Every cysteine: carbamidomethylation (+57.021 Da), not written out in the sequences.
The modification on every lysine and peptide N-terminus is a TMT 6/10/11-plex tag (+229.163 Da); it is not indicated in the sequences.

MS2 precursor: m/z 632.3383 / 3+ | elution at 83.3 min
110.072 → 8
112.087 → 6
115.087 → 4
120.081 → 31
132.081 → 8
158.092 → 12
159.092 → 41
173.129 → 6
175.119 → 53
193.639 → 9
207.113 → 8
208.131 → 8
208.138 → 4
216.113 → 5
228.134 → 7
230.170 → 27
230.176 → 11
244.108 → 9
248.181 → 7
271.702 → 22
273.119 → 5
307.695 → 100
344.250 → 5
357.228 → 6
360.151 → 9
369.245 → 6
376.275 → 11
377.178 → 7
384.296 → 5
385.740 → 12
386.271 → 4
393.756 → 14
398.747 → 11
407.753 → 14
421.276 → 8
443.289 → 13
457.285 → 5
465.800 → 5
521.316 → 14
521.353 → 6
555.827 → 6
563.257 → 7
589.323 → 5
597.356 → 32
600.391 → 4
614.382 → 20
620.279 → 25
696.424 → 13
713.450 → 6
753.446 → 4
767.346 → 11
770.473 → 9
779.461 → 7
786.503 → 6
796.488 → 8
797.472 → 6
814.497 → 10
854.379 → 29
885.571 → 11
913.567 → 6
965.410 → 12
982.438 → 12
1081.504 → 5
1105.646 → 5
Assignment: RLDVTVQSFGWSDR (confidence 99%)
Error: +1.6 ppm
Explained intensity: 74%
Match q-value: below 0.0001
Residues the ladder does not order: L2-D3, S12-D13
Matched peaks: 307.695 (b3++), 175.119 (y1), 159.092 (imm W), 597.356 (b3-NH3), 120.081 (imm F), 854.379 (y7), 230.170 (cleaved tag), 620.279 (y5), 614.382 (b3), 407.753 (b5++), 521.316 (b7++), 696.424 (b4-NH3), 982.438 (y8), 965.410 (y8-NH3), 158.092 (y1-NH3), 398.747 (b5-H2O++), 885.571 (a6), 767.346 (y6), 814.497 (b5), 244.108 (GW internal), 360.151 (y3-NH3), 193.639 (b1++), 796.488 (b5-H2O), 377.178 (y3), 563.257 (y4), 228.134 (VQ internal), 786.503 (a5), 913.567 (b6), 713.450 (b4), 357.228 (b4++), 112.087 (imm R-NH3), 797.472 (b5-NH3), 555.827 (b8-H2O++), 216.113 (GW-CO internal), 273.119 (y2-NH3), 457.285 (b6++), 1081.504 (y9), 386.271 (b1)

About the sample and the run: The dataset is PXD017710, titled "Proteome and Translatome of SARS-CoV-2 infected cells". The sample comes from Homo sapiens. The sample: run type: fraction series; material: cells; fraction: 6. The proteins underwent trypsin digestion. Instrument and fragmentation method: Q Exactive HF, HCD.